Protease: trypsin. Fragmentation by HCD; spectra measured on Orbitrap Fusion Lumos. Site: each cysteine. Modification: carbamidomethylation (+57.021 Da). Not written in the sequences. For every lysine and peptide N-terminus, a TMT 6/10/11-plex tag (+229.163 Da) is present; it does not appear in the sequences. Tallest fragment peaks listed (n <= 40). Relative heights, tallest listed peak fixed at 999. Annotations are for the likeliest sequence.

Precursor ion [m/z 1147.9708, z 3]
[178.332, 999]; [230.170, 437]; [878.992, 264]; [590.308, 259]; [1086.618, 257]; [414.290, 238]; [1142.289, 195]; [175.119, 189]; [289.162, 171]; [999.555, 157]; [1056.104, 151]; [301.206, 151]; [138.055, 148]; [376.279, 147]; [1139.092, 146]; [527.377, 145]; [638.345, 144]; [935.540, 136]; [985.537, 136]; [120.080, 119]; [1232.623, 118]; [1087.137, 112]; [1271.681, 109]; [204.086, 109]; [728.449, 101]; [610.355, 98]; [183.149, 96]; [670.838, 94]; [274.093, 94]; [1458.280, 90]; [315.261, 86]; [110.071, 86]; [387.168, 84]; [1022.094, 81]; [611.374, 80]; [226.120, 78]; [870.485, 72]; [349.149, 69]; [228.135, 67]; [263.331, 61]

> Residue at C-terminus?
Arginine, written R.

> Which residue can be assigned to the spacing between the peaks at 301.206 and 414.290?
Gap 113.084: leucine or isoleucine (L/I), residue mass 113.084.

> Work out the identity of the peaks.
  175.119 y1+
  289.162 y2+
  1232.623 y10+
  1022.094 y15++
  1086.618 y16++
  1458.280 y23++
  301.206 b1+
  414.290 b2+
  527.377 b3+
  728.449 b5+
  985.537 b7+
  878.992 b12++
  935.540 b13++
  999.555 b14++
  1056.104 b15++
  870.485 b12-NH3++
  1142.289 prec-NH3+++
  228.135 IN internal
  230.170 cleaved tag

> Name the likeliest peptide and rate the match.
ALINSQELGDEKIQIVTQMLELVENR (99%)